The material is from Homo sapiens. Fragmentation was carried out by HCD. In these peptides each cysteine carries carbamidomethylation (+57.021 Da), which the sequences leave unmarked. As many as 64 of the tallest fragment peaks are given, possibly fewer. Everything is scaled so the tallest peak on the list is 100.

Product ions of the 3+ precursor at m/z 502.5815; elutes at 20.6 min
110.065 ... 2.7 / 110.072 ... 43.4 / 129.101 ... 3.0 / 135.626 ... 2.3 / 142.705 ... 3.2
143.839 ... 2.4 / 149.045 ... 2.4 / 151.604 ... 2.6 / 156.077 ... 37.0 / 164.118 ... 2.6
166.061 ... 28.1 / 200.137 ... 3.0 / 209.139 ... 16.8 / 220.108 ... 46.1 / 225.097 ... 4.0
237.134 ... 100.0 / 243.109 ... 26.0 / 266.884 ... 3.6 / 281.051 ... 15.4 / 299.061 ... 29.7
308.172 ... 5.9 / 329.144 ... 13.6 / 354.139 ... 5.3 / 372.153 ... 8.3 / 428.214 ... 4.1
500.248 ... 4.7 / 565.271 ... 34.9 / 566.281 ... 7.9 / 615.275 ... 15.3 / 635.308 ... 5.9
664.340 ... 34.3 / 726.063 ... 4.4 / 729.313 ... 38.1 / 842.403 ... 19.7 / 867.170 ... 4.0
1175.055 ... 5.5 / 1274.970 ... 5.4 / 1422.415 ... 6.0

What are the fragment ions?
156.077	y(1) +H
243.109	y(2) +S
372.153	y(3) +E
500.248	y(4) +K
615.275	y(5) +D
729.313	y(6) +N
842.403	y(7) +L
635.308	y(11) 2+
237.134	b(2) +VH
308.172	b(3) +A
565.271	b(5) +EQ
664.340	b(6) +V
225.097	y(2)-H2O
354.139	y(3)-H2O
110.065	b(2)-H2O 2+
209.139	a(2)
329.144	int(AEQ)
428.214	int(AEQV)
110.072	immonium H

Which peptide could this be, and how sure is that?
VHAEQVLNDKESH, probability 99%

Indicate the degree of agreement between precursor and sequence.
Theory gives m/z 502.5829; the error is then -2.9 ppm.